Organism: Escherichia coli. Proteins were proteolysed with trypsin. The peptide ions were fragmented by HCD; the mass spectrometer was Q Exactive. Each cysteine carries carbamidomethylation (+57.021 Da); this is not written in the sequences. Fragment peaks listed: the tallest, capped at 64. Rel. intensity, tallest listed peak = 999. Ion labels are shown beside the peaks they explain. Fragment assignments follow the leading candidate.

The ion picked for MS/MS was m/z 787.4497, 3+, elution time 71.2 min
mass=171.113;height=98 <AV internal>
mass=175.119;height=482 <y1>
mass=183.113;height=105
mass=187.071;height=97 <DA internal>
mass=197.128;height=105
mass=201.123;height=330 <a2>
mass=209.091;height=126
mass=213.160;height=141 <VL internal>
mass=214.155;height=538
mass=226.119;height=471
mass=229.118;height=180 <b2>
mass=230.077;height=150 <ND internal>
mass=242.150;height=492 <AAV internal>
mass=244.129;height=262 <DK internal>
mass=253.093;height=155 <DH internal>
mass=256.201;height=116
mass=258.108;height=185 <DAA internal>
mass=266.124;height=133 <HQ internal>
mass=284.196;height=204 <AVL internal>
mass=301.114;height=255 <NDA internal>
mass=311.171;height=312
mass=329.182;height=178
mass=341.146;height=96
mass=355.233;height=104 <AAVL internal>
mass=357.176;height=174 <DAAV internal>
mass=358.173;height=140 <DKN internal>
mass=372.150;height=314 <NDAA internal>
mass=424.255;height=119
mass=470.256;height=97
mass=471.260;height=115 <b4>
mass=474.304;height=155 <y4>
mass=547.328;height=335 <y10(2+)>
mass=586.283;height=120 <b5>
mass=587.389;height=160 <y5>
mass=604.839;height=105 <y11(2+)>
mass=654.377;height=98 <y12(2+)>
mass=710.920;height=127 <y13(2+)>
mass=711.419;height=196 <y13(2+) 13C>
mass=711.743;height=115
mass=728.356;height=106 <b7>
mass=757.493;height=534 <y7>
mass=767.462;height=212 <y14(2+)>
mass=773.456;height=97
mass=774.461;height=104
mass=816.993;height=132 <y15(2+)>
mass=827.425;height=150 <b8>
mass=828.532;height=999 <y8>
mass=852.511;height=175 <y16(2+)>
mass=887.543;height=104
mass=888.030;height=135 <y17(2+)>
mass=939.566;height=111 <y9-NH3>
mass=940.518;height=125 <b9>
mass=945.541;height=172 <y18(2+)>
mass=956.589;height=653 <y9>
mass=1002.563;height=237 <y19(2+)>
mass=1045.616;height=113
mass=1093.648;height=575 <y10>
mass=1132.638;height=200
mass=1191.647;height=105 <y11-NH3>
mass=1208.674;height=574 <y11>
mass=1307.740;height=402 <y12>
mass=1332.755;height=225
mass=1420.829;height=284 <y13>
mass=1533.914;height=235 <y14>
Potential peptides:
  LDKNDAAVLLVDHQAGLLSLVR (prob. 0.99)
PTMs: none
Elemental formula: C104H178N30O32
Calculated mass: 2359.3223 Da
Mass error: +2.1 ppm
Share of listed intensity explained: 78%
Bond coverage: 17 of 21
Protein: Probable hydrolase YcaC (ycaC, P21367)
Location: 8-29
Species: Escherichia coli
Precursor neutral mass: 2359.327 Da
Order not shown by the fragments: L1-D2, G16-L17, S19-V21